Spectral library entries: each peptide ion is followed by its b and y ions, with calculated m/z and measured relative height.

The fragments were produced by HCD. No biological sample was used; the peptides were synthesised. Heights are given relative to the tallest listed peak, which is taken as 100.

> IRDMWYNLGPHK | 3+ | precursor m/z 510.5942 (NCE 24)
147.113 = 9 [y1]
219.627 = 2 [y4^2]
270.192 = 2 [b2]
276.169 = 10 [y5^2]
284.172 = 7 [y2]
333.190 = 12 [y6^2]
351.673 = 21 [b5^2]
381.224 = 15 [y3]
385.219 = 6 [b3]
414.722 = 13 [y7^2]
433.205 = 6 [b6^2]
438.246 = 65 [y4]
490.226 = 15 [b7^2]
507.761 = 2 [y8^2]
516.260 = 38 [b4]
546.768 = 7 [b8^2]
551.330 = 41 [y5]
573.282 = 2 [y9^2]
665.373 = 67 [y6]
692.335 = 13 [b11^2]
702.339 = 100 [b5]
708.846 = 1 [y11^2]
828.436 = 20 [y7]
865.403 = 33 [b6]
979.445 = 33 [b7]

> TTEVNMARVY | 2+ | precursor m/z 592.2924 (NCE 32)
182.081 = 8 [y1]
203.103 = 31 [b2]
281.150 = 4 [y2]
332.145 = 17 [b3]
431.214 = 3 [b4]
437.251 = 11 [y3]
452.221 = 2 [b8^2]
508.288 = 33 [y4]
545.257 = 1 [b5]
639.328 = 28 [y5]
753.371 = 100 [y6]
852.440 = 63 [y7]
903.435 = 5 [b8]
981.482 = 63 [y8]
1002.504 = 1 [b9]
1082.530 = 4 [y9]

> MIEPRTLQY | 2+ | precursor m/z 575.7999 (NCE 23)
182.081 = 33 [y1]
245.132 = 100 [b2]
310.140 = 11 [y2]
374.174 = 43 [b3]
389.216 = 3 [y6^2]
421.234 = 2 [b7^2]
453.738 = 7 [y7^2]
485.263 = 32 [b8^2]
510.280 = 5 [y8^2]
680.373 = 1 [y5]
728.376 = 1 [b6]
777.425 = 65 [y6]
841.460 = 12 [b7]
906.468 = 66 [y7]
969.519 = 16 [b8]
1019.552 = 9 [y8]